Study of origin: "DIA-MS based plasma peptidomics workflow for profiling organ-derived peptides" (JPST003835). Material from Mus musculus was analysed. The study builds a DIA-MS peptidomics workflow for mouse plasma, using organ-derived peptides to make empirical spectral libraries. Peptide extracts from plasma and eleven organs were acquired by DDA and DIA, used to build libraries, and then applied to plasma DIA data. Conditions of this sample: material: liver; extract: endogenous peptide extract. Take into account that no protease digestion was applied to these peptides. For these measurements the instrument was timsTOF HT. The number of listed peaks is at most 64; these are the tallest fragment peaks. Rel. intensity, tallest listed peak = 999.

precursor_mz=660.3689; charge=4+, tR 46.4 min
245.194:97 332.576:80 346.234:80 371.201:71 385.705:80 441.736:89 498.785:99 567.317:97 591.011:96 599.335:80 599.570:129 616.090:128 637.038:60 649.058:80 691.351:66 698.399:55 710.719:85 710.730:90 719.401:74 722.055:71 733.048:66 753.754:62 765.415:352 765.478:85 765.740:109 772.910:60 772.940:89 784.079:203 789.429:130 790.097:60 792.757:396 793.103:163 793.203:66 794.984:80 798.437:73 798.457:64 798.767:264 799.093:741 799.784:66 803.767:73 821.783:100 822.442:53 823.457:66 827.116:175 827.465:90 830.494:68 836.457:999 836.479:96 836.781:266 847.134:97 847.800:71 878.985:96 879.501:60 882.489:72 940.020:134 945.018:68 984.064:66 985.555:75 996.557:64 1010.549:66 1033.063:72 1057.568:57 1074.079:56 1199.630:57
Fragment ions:
- y3, 346.23
- b8^2, 441.74
- b11-H2O^2, 567.32
- b18^3, 710.72
- y12^2, 772.91
- b20^3, 798.77
- y13^2, 822.44
- b21^3, 836.46
- y21^3, 847.13
- y14^2, 878.99
- b8, 882.49
- b17^2, 984.06
Sequence: VMEKPSPLLVGREFVRQYYTLL
How sure: highly likely
Mods: none; Monoisotopic mass: 2637.4353 Da; Share of listed intensity explained: 26%; Cleavages seen: 9 of 21